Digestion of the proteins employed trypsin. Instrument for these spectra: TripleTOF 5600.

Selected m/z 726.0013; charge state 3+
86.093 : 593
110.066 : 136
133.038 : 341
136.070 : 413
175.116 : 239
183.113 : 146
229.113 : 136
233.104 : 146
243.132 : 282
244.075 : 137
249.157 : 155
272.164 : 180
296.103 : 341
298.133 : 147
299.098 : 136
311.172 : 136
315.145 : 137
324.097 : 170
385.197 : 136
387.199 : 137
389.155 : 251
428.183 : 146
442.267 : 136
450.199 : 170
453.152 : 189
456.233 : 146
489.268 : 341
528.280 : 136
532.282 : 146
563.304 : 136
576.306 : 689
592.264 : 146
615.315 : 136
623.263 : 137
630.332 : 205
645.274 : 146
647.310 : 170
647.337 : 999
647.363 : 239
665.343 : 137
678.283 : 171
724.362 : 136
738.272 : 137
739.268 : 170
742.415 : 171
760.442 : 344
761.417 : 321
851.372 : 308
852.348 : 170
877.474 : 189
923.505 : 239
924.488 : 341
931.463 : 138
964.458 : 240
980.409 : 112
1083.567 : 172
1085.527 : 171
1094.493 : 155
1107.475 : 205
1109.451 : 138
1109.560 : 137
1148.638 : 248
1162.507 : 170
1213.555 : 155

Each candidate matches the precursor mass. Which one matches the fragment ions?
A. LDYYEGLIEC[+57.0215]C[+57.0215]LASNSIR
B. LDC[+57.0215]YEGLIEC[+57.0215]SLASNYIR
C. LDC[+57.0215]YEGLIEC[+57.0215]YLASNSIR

Answer C: LDC[+57.0215]YEGLIEC[+57.0215]YLASNSIR.

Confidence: 0.99
Fragment assignments:
y1 175.116
y5 576.306
y6 647.337
y7 760.442
y8 923.505
b3 389.155
b6 738.272
b7 851.372
b8 964.458
y6-NH3 630.332
y7-H2O 742.415
internal LAS 272.164
internal C[+57.0215]YE 453.152